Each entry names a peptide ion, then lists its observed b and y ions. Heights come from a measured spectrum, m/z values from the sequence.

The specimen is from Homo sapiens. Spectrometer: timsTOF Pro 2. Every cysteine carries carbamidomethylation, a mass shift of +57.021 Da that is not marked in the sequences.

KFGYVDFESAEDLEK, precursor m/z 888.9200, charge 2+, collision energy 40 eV
276.155 43 y(2)
333.192 31 b(3)
389.239 100 y(3)
504.266 13 y(4)
595.324 54 b(5)
633.309 30 y(5)
710.351 26 b(6)
920.421 62 y(8)
1067.489 11 y(9)
1182.516 11 y(10)
1273.573 29 b(11)
1281.584 22 y(11)
1501.669 12 y(13)
1630.727 29 b(14)
1648.738 28 y(14)

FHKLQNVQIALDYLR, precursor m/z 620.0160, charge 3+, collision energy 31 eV
285.135 28 b(2)
384.711 51 b(6)++
413.230 57 b(3)
432.253 76 y(7)++
434.245 86 b(7)++
451.266 100 y(3)
498.275 58 b(8)++
526.314 14 b(4)
566.293 53 y(4)
654.372 32 b(5)
666.867 13 y(11)++
679.377 29 y(5)
750.414 54 y(6)
768.415 68 b(6)
787.457 54 y(13)++
863.499 13 y(7)
991.557 32 y(8)
1332.727 28 y(11)

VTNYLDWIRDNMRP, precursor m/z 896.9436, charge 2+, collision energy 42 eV
315.166 18 b(3)
403.212 54 y(3)
517.255 30 y(4)
591.314 15 b(5)
706.341 30 b(6)
1087.547 100 y(8)
1276.632 63 b(10)
1315.658 55 y(10)

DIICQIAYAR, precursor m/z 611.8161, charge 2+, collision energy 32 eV
229.118 15 b(2)
342.202 7 b(3)
409.219 18 y(3)
480.257 70 y(4)
502.233 19 b(4)
593.341 86 y(5)
630.292 18 b(5)
721.399 66 y(6)
814.413 18 b(7)
881.430 100 y(7)
994.514 24 y(8)

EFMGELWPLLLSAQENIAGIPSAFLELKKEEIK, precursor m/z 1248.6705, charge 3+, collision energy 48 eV
277.118 44 b(2)
408.159 81 b(3)
465.180 24 b(4)
594.223 63 b(5)
674.398 50 y(11)++
707.307 93 b(6)
766.440 48 y(13)++
774.472 19 y(6)
851.493 76 y(15)++
887.011 69 y(16)++
893.386 100 b(7)
990.439 19 b(8)
1208.160 43 y(22)++
1216.607 98 b(10)
1264.702 67 y(23)++
1321.244 20 y(24)++
1426.313 69 y(26)++
1519.352 19 y(27)++
1575.894 19 y(28)++
1668.926 43 y(30)++